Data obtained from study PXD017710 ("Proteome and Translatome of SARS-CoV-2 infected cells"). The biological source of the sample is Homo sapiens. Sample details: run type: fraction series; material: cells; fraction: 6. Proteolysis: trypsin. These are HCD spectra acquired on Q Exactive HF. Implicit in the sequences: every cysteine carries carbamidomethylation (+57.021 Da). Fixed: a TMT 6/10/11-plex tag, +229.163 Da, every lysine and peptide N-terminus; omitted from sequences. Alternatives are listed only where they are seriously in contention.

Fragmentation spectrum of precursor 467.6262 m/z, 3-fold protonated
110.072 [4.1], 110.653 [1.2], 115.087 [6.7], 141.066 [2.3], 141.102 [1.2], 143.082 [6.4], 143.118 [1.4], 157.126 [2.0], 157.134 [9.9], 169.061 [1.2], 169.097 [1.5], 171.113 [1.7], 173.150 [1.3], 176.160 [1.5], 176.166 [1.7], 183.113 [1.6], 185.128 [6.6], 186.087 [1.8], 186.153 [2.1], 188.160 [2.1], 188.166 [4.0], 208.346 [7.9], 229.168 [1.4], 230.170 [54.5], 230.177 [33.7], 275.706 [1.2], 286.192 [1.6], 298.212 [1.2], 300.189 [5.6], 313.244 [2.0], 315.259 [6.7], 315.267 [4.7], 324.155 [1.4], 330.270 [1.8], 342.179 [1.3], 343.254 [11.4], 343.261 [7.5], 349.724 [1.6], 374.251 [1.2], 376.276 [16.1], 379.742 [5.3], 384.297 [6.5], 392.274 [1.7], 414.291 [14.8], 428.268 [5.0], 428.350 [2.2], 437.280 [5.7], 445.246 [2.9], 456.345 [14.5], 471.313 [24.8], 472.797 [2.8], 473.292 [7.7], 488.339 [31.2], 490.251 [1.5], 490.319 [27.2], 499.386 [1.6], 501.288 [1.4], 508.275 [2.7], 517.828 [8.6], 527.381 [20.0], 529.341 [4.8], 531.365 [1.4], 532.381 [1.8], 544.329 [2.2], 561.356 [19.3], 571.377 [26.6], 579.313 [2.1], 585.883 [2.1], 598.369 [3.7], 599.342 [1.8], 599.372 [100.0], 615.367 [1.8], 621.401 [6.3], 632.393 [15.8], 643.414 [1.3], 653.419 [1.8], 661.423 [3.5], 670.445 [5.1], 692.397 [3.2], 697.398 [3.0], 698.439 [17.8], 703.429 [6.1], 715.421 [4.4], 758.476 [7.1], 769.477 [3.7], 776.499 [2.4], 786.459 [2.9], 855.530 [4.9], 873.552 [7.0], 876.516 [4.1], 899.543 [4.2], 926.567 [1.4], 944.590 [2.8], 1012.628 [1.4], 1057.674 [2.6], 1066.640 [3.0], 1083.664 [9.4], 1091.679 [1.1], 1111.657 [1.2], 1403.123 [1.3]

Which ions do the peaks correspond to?
y1 = 376.276, y2 = 490.319, y3 = 561.356, y4 = 632.393, y5 = 703.429, b1 = 343.254, b2 = 414.291, b3 = 471.313, b4 = 599.372, b5 = 698.439, b6 = 769.477, y2-NH3 = 473.292, y3-NH3 = 544.329, y4-NH3 = 615.367, a1 = 315.259, a4 = 571.377, a5 = 670.445, cleaved tag = 230.170

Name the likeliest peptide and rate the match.
IAGQVAAANK 0.99